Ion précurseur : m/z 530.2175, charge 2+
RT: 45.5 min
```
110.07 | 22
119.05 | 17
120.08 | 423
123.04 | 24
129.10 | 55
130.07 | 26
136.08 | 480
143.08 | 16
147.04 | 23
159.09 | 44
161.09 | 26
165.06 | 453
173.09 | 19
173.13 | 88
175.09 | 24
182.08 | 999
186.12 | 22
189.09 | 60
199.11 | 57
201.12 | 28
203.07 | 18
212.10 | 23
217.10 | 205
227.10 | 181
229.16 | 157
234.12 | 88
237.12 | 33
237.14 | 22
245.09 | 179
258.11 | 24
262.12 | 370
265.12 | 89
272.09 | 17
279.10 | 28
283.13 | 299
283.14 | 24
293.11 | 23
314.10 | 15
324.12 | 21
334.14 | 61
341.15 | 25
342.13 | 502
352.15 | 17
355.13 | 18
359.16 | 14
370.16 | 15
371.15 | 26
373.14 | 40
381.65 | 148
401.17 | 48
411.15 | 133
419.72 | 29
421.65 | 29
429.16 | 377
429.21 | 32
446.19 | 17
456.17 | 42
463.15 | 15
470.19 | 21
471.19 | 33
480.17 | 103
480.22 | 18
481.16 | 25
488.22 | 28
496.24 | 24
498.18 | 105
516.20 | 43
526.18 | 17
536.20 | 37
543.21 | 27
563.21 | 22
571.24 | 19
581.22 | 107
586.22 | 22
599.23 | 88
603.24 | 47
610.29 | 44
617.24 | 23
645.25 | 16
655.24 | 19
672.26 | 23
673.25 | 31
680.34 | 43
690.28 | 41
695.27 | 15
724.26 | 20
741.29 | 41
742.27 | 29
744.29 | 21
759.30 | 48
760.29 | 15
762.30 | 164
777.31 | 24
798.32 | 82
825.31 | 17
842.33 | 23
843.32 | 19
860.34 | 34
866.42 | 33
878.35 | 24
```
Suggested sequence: FNPEDSSTY (0.99)
PTMs: none; Elemental formula: C46H62N10O19; Cleavage: one end was not made by the enzyme; Order taken from the database: F1-N2, P3-E4
Annotated peaks: [(120.08, "immonium F"), (136.08, "immonium Y"), (161.09, "internal ST-CO"), (182.08, "y1"), (189.09, "internal ST"), (199.11, "internal PE-CO"), (203.07, "internal DS"), (212.10, "internal NP"), (227.10, "internal PE"), (234.12, "a2"), (245.09, "b2-NH3"), (262.12, "b2"), (265.12, "y2-H2O"), (283.13, "y2"), (324.12, "internal PED-H2O"), (341.15, "internal NPE"), (342.13, "internal PED"), (352.15, "y3-H2O"), (370.16, "y3"), (429.16, "internal PEDS"), (456.17, "internal NPED"), (471.19, "b4-NH3"), (488.22, "b4"), (516.20, "internal PEDSS"), (586.22, "b5-NH3"), (603.24, "b5"), (617.24, "internal PEDSST"), (672.26, "b6-H2O"), (673.25, "b6-NH3"), (690.28, "b6"), (759.30, "b7-H2O"), (760.29, "b7-NH3"), (777.31, "b7"), (798.32, "y7"), (860.34, "b8-H2O"), (878.35, "b8")]

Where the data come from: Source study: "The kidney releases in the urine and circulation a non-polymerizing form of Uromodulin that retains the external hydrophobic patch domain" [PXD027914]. organism=Homo sapiens. The enzyme used for digestion was chymotrypsin. Fragmentation was done with HCD.